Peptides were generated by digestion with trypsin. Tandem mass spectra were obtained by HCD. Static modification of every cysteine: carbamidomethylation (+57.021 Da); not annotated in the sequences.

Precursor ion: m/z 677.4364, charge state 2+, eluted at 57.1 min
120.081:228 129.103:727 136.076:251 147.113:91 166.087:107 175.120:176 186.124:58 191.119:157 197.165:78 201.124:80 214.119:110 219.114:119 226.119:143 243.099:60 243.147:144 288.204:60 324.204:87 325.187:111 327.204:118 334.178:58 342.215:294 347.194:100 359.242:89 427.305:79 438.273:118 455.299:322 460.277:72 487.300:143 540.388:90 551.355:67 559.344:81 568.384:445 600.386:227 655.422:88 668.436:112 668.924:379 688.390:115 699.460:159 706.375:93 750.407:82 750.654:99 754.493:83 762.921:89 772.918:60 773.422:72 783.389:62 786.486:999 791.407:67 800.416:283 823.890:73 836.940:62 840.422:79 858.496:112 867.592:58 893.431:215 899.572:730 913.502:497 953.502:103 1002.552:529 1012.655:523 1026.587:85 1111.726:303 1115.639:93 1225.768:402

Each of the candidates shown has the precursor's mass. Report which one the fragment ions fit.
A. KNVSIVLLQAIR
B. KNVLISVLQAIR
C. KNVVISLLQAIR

Option B. Matched b and y ions per candidate: 11 for A, 17 for B and 11 for C.

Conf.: secure
Annotated peaks: y1 175.120, y2 288.204, y3 359.242, y4 487.300, y5 600.386, y6 699.460, y7 786.486, y8 899.572, y9 1012.655, y10 1111.726, y11 1225.768, b2 243.147, b3 342.215, b4 455.299, b5 568.384, b6 655.422, b7 754.493, b2-17 226.119, b3-18 324.204, b3-17 325.187, b4-17 438.273, b5-17 551.355, a4 427.305, a5 540.388, precursor-18^2 668.436, precursor-17^2 668.924, internal NV-28 186.124, internal IS 201.124, internal NV 214.119, internal NVL 327.204